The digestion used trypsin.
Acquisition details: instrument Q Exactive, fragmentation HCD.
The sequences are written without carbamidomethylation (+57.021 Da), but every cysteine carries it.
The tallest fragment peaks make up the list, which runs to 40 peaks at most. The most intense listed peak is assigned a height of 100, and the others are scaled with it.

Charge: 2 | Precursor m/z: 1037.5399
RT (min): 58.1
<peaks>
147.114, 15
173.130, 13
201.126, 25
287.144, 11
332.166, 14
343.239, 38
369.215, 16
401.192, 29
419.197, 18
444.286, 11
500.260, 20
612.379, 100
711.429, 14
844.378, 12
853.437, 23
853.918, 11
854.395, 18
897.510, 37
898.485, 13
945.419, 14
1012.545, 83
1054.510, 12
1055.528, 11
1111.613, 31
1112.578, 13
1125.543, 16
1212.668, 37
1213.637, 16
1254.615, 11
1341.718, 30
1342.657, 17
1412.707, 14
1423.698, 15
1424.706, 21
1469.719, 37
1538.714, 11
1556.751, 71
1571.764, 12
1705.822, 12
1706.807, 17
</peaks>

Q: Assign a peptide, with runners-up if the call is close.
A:
* SLMSVSGAETVN[Deamidated]GEVPATPVK | confident, 98%

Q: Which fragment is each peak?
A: 147.114 = y1; 343.239 = y3; 444.286 = y4; 612.379 = y6; 711.429 = y7; 897.510 = y9; 1012.545 = y10; 1111.613 = y11; 1212.668 = y12; 1341.718 = y13; 1412.707 = y14; 1556.751 = y16; 201.126 = b2; 332.166 = b3; 419.197 = b4; 401.192 = b4-H2O; 500.260 = b5-H2O; 844.378 = b9-H2O; 945.419 = b10-H2O; 173.130 = a2; 369.215 = int VPAT

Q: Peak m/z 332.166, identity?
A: The signal at m/z 332.166 corresponds to b3, namely the first 3 residues (SLM), charge 1+.

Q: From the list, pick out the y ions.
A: y1, y3, y4, y6, y7, y9, y10, y11, y12, y13, y14 and y16.